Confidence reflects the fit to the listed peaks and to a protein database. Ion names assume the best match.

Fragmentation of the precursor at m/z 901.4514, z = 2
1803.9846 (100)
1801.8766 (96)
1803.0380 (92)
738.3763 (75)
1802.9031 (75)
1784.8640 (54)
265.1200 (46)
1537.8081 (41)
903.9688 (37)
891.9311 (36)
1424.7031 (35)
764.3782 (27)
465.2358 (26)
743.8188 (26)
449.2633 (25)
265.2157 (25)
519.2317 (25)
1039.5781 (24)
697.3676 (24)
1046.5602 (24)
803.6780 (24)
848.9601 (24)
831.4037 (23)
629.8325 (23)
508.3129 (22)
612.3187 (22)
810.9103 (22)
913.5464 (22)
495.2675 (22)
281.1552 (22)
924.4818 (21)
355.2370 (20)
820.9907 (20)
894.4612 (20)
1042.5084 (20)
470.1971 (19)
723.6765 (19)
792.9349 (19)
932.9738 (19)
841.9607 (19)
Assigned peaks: 281.16 is y2, 508.31 is y4, 738.38 is y6, 924.48 is y8, 1424.70 is y13, 1537.81 is y14, 265.12 is b2, 465.24 is b4, 810.91 is b15++
Matches: {"TYISGDQLSVDDVKVY": "99%"}
Formula: C80H124N18O29
Error: +5.6 ppm
Termini: one end was not made by the enzyme

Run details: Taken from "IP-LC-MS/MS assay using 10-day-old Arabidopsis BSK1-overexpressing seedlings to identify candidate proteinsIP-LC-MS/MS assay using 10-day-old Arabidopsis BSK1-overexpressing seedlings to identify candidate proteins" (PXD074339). Organism(s): Arabidopsis thaliana. Recorded for this sample: material: seedlings; time: 10 days; extract: anti-GFP immunoprecipitation. Protein digestion was performed with trypsin. These are CID spectra acquired on timsTOF Pro.